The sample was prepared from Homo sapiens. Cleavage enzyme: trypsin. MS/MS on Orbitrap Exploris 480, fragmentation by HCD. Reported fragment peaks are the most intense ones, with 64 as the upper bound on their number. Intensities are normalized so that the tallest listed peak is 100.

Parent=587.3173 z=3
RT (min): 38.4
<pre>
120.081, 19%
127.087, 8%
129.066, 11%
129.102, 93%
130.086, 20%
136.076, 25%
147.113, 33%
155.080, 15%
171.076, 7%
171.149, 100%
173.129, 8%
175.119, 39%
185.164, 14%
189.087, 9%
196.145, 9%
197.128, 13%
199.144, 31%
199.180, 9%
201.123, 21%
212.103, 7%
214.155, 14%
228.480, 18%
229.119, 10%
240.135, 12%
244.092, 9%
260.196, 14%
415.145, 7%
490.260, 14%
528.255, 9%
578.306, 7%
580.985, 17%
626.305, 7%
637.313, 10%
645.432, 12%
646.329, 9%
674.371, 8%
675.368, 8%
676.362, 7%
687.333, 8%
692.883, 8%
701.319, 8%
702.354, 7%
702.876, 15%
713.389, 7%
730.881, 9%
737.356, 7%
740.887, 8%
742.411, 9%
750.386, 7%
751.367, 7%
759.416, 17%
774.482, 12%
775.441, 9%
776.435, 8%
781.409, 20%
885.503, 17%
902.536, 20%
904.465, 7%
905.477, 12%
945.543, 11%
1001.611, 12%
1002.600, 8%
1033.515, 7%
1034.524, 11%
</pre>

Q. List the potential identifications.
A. VVTSEDQVQEGTKVLK (prob. 99%)

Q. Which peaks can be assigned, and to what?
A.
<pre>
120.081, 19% unassigned
127.087, 8% unassigned
129.066, 11% unassigned
129.102, 93% y(1)-18
130.086, 20% y(1)-17
136.076, 25% unassigned
147.113, 33% y(1)
155.080, 15% unassigned
171.076, 7% unassigned
171.149, 100% a(2)
173.129, 8% unassigned
175.119, 39% unassigned
185.164, 14% unassigned
189.087, 9% unassigned
196.145, 9% unassigned
197.128, 13% unassigned
199.144, 31% b(2)
199.180, 9% unassigned
201.123, 21% unassigned
212.103, 7% unassigned
214.155, 14% unassigned
228.480, 18% unassigned
229.119, 10% unassigned
240.135, 12% unassigned
244.092, 9% unassigned
260.196, 14% y(2)
415.145, 7% unassigned
490.260, 14% unassigned
528.255, 9% unassigned
578.306, 7% unassigned
580.985, 17% unassigned
626.305, 7% unassigned
637.313, 10% unassigned
645.432, 12% y(6)
646.329, 9% unassigned
674.371, 8% unassigned
675.368, 8% unassigned
676.362, 7% unassigned
687.333, 8% unassigned
692.883, 8% unassigned
701.319, 8% unassigned
702.354, 7% unassigned
702.876, 15% unassigned
713.389, 7% unassigned
730.881, 9% y(13)^2+
737.356, 7% unassigned
740.887, 8% unassigned
742.411, 9% unassigned
750.386, 7% unassigned
751.367, 7% unassigned
759.416, 17% unassigned
774.482, 12% y(7)
775.441, 9% unassigned
776.435, 8% unassigned
781.409, 20% y(14)^2+
885.503, 17% y(8)-17
902.536, 20% y(8)
904.465, 7% unassigned
905.477, 12% unassigned
945.543, 11% unassigned
1001.611, 12% y(9)
1002.600, 8% unassigned
1033.515, 7% unassigned
1034.524, 11% unassigned
</pre>

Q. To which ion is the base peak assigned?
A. You are looking at a(2) at m/z 171.149, which corresponds to the first 2 residues (VV), charge 1+, minus CO.

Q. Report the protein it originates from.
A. Cytoskeleton-associated protein 2 (CKAP2, Q8WWK9), residues 58 to 73.

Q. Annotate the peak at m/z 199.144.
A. Assignment for m/z 199.144: b(2), i.e. the first 2 residues (VV), charge 1+.

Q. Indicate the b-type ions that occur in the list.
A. b2.